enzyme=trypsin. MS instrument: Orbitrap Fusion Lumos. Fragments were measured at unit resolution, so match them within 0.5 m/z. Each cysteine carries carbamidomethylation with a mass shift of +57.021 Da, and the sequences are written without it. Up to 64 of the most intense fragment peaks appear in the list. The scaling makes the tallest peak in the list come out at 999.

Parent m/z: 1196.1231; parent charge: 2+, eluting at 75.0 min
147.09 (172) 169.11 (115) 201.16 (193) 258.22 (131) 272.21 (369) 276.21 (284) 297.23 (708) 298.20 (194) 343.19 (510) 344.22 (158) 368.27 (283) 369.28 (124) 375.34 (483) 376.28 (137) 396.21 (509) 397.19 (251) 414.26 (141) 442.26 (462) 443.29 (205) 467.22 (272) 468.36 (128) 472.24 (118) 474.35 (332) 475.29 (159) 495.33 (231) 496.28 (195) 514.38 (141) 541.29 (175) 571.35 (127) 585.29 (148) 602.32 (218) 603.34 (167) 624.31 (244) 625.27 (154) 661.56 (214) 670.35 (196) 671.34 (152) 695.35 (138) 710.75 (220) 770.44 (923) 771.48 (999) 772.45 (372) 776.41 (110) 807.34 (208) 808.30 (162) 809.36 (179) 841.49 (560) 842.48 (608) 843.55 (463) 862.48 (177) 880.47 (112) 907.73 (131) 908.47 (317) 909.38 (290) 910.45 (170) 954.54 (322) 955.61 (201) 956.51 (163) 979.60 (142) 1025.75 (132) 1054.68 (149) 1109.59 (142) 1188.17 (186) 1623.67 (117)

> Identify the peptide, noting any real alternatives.
AEAAVVEHTAEETVIAPAQVVEK
Chance of being right: 99%

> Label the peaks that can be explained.
147.09 y1, 201.16 b2, 258.22 y2-H2O, 272.21 b3, 276.21 y2, 343.19 b4, 375.34 y3, 376.28 y3 isotope, 414.26 a5, 442.26 b5, 474.35 y4, 541.29 b6, 585.29 y5-NH3, 602.32 y5, 670.35 b7, 770.44 y7, 807.34 b8, 841.49 y8, 880.47 a9, 908.47 b9, 954.54 y9, 955.61 y9 isotope, 979.60 b10